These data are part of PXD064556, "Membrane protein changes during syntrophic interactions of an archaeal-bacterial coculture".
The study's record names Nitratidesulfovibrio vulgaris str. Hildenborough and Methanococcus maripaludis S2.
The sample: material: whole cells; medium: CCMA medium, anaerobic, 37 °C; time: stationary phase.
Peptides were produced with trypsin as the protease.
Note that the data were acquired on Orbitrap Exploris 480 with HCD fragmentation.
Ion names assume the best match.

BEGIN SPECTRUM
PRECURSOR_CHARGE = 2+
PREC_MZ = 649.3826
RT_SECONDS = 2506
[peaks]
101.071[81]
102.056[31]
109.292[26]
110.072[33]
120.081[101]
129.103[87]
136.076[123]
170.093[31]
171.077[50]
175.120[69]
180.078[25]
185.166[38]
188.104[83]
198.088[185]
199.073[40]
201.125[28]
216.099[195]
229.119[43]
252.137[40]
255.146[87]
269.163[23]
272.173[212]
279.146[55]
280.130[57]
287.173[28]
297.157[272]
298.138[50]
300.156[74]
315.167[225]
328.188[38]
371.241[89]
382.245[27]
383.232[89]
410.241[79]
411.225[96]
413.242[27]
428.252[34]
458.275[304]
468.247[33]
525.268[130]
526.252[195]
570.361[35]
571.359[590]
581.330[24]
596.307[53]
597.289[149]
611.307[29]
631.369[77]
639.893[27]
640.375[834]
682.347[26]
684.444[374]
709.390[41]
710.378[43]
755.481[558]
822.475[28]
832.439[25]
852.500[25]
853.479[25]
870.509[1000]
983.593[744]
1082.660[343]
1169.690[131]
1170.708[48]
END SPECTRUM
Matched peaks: a1 101.071, y1 175.120, a2 188.104, b2-18 198.088, b2-17 199.073, LS internal 201.125, b2 216.099, ID internal 229.119, y2-17 255.146, y2 272.173, a3 287.173, b3-18 297.157, b3-17 298.138, IDA internal 300.156, b3 315.167, VID internal 328.188, y3 371.241, b4-18 410.241, b4-17 411.225, IDAI internal 413.242, b4 428.252, y4 458.275, b5-18 525.268, b5-17 526.252, y5 571.359, b6-18 596.307, b6-17 597.289, precursor-18^2 640.375, y6 684.444, b7-18 709.390, b7-17 710.378, y7 755.481, b8-18 822.475, y8-18 852.500, y8-17 853.479, y8 870.509, y9 983.593, y10 1082.660, y11 1169.690
Interpretation: QSVIDAILSVPR
Probability: 0.50
Alternatives: QSVIDALLSVPR (confidence 0.50)
Precursor neutral mass: 1296.751 Da